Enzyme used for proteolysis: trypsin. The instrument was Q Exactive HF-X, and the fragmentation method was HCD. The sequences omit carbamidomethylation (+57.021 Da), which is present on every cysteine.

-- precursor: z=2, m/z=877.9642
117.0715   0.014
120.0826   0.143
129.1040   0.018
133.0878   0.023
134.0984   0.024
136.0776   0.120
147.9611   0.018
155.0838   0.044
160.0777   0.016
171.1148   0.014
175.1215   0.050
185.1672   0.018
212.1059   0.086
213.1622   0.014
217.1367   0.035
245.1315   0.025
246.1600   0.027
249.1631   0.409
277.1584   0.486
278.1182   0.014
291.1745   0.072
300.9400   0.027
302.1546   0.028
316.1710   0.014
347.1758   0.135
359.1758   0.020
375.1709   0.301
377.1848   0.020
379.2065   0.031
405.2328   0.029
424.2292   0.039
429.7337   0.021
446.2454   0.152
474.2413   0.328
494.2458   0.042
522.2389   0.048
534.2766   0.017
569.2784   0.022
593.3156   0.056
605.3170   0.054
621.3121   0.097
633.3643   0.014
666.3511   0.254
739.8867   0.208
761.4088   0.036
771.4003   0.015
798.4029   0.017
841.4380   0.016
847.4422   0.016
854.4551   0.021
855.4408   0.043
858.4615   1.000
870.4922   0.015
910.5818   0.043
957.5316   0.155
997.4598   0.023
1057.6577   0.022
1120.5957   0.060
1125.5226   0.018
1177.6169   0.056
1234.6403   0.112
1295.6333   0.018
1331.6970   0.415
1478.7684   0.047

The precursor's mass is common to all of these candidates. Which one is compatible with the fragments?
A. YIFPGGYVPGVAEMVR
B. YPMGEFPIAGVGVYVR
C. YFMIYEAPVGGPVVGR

YIFPGGYVPGVAEMVR, labeled A. The counts of b and y ions that match are 17 for A, 1 for B and 1 for C.

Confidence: very high, 99%
Labelled peaks: 120.0826 -> immonium F, 136.0776 -> immonium Y, 155.0838 -> int(PG), 171.1148 -> int(VA), 175.1215 -> y1, 212.1059 -> int(PGG), 217.1367 -> int(FP-CO), 245.1315 -> int(FP), 249.1631 -> a2, 277.1584 -> b2, 278.1182 -> int(GGY), 302.1546 -> int(FPG), 359.1758 -> int(FPGG), 375.1709 -> int(PGGY), 377.1848 -> int(GGYV), 405.2328 -> y3, 424.2292 -> b3, 429.7337 -> y8++, 474.2413 -> int(PGGYV), 534.2766 -> y4, 605.3170 -> y5, 666.3511 -> y13++, 739.8867 -> y14++, 761.4088 -> y7, 841.4380 -> y8-NH3, 858.4615 -> y8, 957.5316 -> y9, 1120.5957 -> y10, 1177.6169 -> y11, 1234.6403 -> y12, 1331.6970 -> y13, 1478.7684 -> y14